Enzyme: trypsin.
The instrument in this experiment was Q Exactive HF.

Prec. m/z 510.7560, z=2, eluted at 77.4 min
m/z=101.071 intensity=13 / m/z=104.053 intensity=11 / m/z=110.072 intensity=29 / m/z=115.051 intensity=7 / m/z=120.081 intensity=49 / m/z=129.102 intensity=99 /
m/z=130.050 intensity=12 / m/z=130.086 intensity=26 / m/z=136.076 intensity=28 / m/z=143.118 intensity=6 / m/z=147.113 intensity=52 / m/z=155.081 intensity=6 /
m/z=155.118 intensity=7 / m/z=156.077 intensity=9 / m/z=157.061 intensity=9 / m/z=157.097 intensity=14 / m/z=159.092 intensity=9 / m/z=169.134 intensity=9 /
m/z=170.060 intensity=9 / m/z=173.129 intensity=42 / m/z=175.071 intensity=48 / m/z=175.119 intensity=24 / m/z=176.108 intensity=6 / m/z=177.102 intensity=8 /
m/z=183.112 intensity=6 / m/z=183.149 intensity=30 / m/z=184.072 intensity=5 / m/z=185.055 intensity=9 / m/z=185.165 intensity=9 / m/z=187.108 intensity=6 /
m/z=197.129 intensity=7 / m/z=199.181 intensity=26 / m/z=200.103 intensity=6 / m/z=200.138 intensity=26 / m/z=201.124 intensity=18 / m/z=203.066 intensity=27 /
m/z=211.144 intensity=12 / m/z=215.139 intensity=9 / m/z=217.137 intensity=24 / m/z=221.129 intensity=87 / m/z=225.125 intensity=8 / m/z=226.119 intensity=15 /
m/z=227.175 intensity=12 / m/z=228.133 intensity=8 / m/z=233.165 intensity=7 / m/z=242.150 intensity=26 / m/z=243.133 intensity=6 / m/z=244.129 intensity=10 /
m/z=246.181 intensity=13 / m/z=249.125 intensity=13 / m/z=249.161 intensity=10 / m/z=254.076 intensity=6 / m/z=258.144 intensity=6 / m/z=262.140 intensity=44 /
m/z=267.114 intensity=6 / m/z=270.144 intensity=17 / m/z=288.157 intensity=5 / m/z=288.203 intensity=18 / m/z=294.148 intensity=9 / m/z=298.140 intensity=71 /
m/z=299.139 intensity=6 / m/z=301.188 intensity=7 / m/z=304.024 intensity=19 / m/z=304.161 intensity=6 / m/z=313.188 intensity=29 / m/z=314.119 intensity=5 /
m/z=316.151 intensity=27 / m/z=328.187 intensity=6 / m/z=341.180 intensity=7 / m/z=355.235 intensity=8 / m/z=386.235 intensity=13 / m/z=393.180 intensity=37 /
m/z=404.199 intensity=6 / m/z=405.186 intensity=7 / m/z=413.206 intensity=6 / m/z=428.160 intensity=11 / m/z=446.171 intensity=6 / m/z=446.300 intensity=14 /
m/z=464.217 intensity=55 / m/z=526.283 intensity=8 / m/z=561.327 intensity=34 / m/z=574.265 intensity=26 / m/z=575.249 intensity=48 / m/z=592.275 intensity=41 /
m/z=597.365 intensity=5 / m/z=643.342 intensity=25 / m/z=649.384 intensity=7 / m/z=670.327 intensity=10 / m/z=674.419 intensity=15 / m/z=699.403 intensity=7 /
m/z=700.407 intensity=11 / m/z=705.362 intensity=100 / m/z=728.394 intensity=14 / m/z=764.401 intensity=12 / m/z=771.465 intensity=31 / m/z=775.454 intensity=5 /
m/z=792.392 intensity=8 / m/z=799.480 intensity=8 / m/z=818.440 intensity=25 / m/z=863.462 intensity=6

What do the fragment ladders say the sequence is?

The 2+ precursor at m/z 510.7560 corresponds to a neutral mass of 1019.497 Da.

y series read C-terminus first; origin at water plus a proton (19.018):
y1 147.113: +128.095 = K
y2 262.140: +115.027 = D
y3 393.180: +131.040 = M
y4 464.217: +71.037 = A
y5 592.275: +128.058 = Q
y6 705.362: +113.087 = L/I
y7 818.440: +113.078 = L/I
Difference between MH+ and the last y ion: 202.06 = a gap consistent with A + M, or D + S

With a proton (1.007) as the starting point, the b ladder from the N-terminus reads:
b2 203.066: +202.059 = a gap consistent with A + M, or D + S
b3 316.151: +113.085 = L/I

The steps fix [gap 202.059]LLQAMDK, where a mass stands for residues that they leave open. Each L may be isoleucine.

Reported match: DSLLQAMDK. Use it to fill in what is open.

202.059: DS, 202.059 by calculation
The peptide's calculated mass is 1019.496 Da.

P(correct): 0.99
Labelled peaks:
* 147.113 = y(1)
* 262.140 = y(2)
* 393.180 = y(3)
* 464.217 = y(4)
* 592.275 = y(5)
* 705.362 = y(6)
* 818.440 = y(7)
* 203.066 = b(2)
* 316.151 = b(3)
* 129.102 = y(1)-H2O
* 130.086 = y(1)-NH3
* 244.129 = y(2)-H2O
* 574.265 = y(5)-H2O
* 575.249 = y(5)-NH3
* 185.055 = b(2)-H2O
* 298.140 = b(3)-H2O
* 175.071 = a(2)
* 288.157 = a(3)
* 313.188 = int. LQA
* 355.235 = int. LLQ
* 446.171 = int. QAMD
* 101.071 = imm Q
* 104.053 = imm M